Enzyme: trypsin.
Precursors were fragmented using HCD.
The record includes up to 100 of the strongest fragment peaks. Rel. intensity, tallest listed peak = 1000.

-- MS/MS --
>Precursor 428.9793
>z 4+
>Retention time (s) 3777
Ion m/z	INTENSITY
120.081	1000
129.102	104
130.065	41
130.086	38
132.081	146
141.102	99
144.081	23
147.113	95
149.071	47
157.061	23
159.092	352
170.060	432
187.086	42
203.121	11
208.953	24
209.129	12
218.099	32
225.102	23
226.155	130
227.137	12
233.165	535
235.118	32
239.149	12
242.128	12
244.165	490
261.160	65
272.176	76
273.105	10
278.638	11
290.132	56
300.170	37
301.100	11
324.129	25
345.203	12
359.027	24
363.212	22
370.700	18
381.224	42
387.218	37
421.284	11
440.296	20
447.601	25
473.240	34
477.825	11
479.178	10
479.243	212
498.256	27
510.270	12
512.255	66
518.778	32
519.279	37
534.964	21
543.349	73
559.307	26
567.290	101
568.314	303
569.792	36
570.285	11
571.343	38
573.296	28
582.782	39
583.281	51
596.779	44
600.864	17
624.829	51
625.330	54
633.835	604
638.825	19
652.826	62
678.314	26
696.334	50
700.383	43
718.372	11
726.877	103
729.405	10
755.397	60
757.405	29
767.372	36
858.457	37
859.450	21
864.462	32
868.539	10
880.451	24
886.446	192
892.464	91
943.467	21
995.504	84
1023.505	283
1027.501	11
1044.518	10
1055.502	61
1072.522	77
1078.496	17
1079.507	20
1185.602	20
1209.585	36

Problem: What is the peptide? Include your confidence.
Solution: FLWMVRIAEGEHPK (confidence 99%)

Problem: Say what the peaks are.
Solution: 147.113 is y1+, 244.165 is y2+, 381.224 is y3+, 510.270 is y4+, 567.290 is y5+, 696.334 is y6+, 767.372 is y7+, 880.451 is y8+, 518.778 is y9++, 568.314 is y10++, 633.835 is y11++, 726.877 is y12++, 261.160 is b2+, 129.102 is y1-H2O+, 130.086 is y1-NH3+, 226.155 is y2-H2O+, 227.137 is y2-NH3+, 363.212 is y3-H2O+, 678.314 is y6-H2O+, 559.307 is y10-H2O++, 624.829 is y11-H2O++, 233.165 is a2+, 235.118 is int HP, 272.176 is int LW-CO, 300.170 is int LW, 324.129 is int GEH, 387.218 is int MVR, 440.296 is int VRIA, 573.296 is int WMVR, 120.081 is immonium F, 159.092 is immonium W, 519.279 is y9++ iso1, 625.330 is y11-H2O++ iso1